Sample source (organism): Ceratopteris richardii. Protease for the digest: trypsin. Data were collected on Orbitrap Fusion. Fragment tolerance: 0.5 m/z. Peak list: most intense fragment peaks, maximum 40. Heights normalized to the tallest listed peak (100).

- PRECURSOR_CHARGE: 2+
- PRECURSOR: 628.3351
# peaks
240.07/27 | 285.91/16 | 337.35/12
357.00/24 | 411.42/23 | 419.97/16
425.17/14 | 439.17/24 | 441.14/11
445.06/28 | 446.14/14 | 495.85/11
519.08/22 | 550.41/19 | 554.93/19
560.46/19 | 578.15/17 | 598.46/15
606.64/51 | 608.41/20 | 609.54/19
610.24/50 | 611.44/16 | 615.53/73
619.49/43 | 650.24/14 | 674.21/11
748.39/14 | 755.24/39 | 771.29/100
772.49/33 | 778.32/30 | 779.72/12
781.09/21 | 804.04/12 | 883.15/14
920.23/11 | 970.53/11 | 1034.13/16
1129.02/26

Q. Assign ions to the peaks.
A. 445.06 y5, 674.21 y7, 771.29 y8, 970.53 y10, 285.91 b3, 357.00 b4, 619.49 parent-18(2+), 772.49 y8+i

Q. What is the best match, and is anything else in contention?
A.
  (+42.01)-GSVAQPTKPSGGK [90%]

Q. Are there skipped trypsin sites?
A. No.

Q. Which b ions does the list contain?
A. b3 and b4.